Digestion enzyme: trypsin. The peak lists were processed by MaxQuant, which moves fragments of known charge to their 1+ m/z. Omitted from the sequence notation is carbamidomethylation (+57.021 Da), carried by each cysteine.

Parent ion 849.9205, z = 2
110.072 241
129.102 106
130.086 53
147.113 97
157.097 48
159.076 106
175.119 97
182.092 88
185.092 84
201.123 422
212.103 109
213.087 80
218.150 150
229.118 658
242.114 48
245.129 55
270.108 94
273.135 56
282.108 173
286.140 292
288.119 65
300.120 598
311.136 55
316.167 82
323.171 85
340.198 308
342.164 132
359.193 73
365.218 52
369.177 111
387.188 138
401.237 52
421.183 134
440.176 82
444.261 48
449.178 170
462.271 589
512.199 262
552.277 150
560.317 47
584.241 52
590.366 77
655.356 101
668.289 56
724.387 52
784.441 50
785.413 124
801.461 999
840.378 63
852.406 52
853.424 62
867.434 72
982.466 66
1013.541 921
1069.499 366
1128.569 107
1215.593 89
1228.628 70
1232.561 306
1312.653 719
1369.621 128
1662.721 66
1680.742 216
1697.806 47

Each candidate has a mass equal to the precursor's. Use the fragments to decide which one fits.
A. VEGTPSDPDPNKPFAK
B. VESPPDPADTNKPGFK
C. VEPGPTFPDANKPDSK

Select A (VEGTPSDPDPNKPFAK). Series b and y, matched ions: 13 for A, 2 for B and 2 for C.

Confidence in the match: almost certain, 99%
Assignments: y(1)-H2O (129.102), y(1)-NH3 (130.086), y(1) (147.113), internal PS-CO (157.097), internal GT (159.076), internal PS (185.092), a(2) (201.123), internal PN (212.103), internal DP (213.087), y(2) (218.150), b(2) (229.118), internal PF (245.129), internal EGT-H2O (270.108), internal PSD-H2O (282.108), b(3) (286.140), internal EGT (288.119), internal PSD (300.120), internal PFA (316.167), internal PNK (340.198), a(4) (359.193), y(3) (365.218), b(4)-H2O (369.177), b(4) (387.188), y(4)-H2O (444.261), y(4) (462.271), internal PSDPD (512.199), internal PDPNK (552.277), y(5) (590.366), internal PNKPFA (655.356), b(7)-H2O (668.289), y(7)-NH3 (784.441), y(7) (801.461), y(9) (1013.541), y(10) (1128.569), y(11) (1215.593), y(12) (1312.653)